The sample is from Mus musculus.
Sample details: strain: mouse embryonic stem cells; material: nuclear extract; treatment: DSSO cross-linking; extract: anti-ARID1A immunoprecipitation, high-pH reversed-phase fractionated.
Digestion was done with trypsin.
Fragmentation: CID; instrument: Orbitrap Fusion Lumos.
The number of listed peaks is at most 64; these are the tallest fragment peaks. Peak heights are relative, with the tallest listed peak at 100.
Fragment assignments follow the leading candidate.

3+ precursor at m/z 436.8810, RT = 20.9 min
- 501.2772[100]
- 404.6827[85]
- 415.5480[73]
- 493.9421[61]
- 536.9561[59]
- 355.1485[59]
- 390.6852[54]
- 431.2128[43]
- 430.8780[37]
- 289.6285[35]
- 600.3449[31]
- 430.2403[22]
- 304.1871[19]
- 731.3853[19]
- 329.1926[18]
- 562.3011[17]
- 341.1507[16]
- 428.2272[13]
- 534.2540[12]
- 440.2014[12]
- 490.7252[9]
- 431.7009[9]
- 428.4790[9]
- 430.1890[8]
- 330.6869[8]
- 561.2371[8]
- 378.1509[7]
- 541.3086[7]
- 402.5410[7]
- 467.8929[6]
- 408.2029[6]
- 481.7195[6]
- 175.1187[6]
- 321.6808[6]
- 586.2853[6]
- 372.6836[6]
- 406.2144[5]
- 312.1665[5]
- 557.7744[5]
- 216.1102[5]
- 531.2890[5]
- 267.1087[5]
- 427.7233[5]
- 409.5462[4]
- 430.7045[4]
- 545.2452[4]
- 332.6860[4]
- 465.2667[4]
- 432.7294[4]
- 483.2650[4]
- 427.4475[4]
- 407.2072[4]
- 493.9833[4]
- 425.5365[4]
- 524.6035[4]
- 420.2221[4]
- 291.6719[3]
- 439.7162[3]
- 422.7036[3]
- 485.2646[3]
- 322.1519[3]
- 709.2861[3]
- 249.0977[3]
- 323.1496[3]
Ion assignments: 175.12 y1 +R; 329.19 y3 +PG; 430.24 y4 +T; 501.28 y5 +A; 600.34 y6 +V; 731.39 y7 +M; 439.72 y8^2+ +M(+15.99); 557.77 y10^2+ +VH; 586.29 y11^2+ +G; 431.21 b4; 216.11 b4^2+; 289.63 b5^2+ +M(+15.99); 709.29 b6 +M; 355.15 b6^2+; 404.68 b7^2+ +V; 440.20 b8^2+ +A; 490.73 b9^2+ +T; 312.17 y3-NH3; 483.27 y5-H2O; 291.67 y6-H2O^2+; 430.70 y8-H2O^2+; 481.72 b9-H2O^2+; 415.55 prec-CH4SO^3+; 430.88 prec-H2O^3+; 378.15 internal M(+15.99)MV
Candidates:
1. HGVHM(+15.99)MVATPGR (confidence 0.99)
Modified residues: oxidation on M5 | Monoisotopic mass: 1307.6227 Da | Precursor mass error: -1.2 ppm | Cleavages seen: 9 of 11 | Precursor neutral mass: 1307.621 Da | Residues the ladder does not order: V3-H4, P10-G11